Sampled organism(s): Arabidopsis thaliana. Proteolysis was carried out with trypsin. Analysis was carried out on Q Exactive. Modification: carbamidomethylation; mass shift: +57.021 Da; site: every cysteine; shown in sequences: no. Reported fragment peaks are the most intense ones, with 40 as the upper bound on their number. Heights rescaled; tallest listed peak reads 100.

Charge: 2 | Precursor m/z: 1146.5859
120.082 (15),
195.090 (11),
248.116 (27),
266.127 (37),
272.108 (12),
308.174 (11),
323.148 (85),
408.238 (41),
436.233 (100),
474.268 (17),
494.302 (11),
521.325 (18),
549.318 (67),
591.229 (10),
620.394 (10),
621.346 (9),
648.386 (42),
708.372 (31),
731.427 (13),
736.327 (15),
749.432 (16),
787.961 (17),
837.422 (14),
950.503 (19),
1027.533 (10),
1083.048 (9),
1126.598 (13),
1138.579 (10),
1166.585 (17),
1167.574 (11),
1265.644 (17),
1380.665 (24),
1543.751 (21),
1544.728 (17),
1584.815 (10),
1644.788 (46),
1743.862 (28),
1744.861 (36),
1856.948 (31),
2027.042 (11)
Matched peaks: 474.268 (y4); 621.346 (y5); 708.372 (y6); 837.422 (y7); 950.503 (y8); 1166.585 (y10); 1265.644 (y11); 1380.665 (y12); 1543.751 (y13); 1644.788 (y14); 1743.862 (y15); 1856.948 (y16); 2027.042 (y18); 266.127 (b3); 323.148 (b4); 436.233 (b5); 549.318 (b6); 648.386 (b7); 749.432 (b8); 1027.533 (b10); 1126.598 (b11); 1584.815 (b15); 248.116 (b3-H2O); 731.427 (b8-H2O); 408.238 (a5); 521.325 (a6); 620.394 (a7); 195.090 (internal HG); 308.174 (internal HGI); 120.082 (imm. F); 1744.861 (y15 iso1)
Assignment: GAHGIIVTYDVTDLESFNNVK [secure, 99%]
Elemental formula: C102H158N26O34; Backbone bonds with an ion: 14 of 20; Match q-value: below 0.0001; Precursor neutral mass: 2291.157 Da; Order taken from the database: G1-H3, T12-D13, N18-K21